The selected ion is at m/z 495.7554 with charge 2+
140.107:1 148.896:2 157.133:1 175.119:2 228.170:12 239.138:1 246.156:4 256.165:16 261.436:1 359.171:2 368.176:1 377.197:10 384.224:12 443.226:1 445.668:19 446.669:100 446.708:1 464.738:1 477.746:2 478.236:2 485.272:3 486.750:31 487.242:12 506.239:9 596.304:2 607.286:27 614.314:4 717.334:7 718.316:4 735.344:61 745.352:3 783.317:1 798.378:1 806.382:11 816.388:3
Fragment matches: y1 +R at 175.119 | y2 +A at 246.156 | y3 +M at 377.197 | y4 +E at 506.239 | y5 +T at 607.286 | y6 +Q at 735.344 | y6++ at 368.176 | y7 +A at 806.382 | b2 +K[Propionyl]A at 256.165 | b3 +Q at 384.224 | b4 +T at 485.272 | b5 +E at 614.314 | b6 +M at 745.352 | b7 +A at 816.388 | y6-H2O at 717.334 | y6-NH3 at 718.316 | y6-H2O++ at 359.171 | b2-NH3 at 239.138 | b5-H2O at 596.304 | b7-H2O at 798.378 | a1 at 157.133 | a2 at 228.170 | prec-H2O++ at 486.750 | prec-NH3++ at 487.242
Top candidate: K[Propionyl]AQTEMAR
Estimated confidence: moderate
Runners-up: [Propionyl]-KAQTEMAR (very weak)
Source protein: Small ribosomal subunit protein uS4 (rps4p, A0A060HHK3); Position in protein: 43-50

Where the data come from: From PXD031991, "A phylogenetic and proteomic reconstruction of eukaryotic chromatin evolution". Experimental condition: organism: Acanthamoeba castellanii; extract: acid-extracted histones. The protein sample was treated with trypsin for digestion. Spectra were acquired by CID fragmentation; the instrument was Orbitrap Fusion Lumos.